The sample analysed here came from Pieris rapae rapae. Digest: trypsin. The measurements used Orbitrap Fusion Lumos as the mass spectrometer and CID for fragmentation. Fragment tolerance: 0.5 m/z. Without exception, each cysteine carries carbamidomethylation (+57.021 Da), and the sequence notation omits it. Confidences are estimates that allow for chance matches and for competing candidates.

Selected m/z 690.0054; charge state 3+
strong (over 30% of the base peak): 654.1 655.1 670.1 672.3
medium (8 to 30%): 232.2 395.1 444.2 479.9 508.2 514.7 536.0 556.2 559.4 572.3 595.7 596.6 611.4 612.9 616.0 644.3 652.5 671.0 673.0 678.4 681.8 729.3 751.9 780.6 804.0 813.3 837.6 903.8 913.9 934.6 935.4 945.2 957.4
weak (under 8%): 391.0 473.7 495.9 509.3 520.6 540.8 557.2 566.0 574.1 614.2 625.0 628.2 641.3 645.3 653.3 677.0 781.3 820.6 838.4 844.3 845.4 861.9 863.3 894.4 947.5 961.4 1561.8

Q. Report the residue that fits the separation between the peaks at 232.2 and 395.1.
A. The match is tyrosine (Y): gap 162.9, residue mass 163.1.

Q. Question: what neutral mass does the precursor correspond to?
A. 2066.994 Da, found by subtracting 1.00728 from the m/z and multiplying the difference by 3.

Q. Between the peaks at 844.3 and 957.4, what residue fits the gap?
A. The spacing comes out at 113.1. That corresponds to leucine or isoleucine (L/I), residue mass 113.1.

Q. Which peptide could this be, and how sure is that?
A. LELPIYDLADCQEIYGR
Match confidence: 0.99
Close rivals: none close

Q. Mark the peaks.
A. 232.2 y2; 395.1 y3; 508.2 y4; 514.7 b9++; 520.6 y8++; 556.2 y9++; 572.3 b10++; 612.9 y10++; 652.5 b11++; 670.1 y11++; 729.3 b6; 751.9 y12++; 780.6 b13++; 837.6 b14++; 844.3 b7; 913.9 y15++; 947.5 b16++; 957.4 b8

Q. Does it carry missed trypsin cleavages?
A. None were missed.

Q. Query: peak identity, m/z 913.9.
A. The ion observed at m/z 913.9 is y15++. It represents the last 15 residues (LPIYDLADCQEIYGR), charge 2+.

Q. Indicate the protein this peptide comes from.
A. Peptidase S1 domain-containing protein (PIBRA_LOCUS1333, A0A9P0STV4, Pieris brassicae), residues 457 to 473 (shared; other genes: 1).

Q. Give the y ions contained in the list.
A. y2, y3, y4, y8, y9, y10, y11, y12 and y15.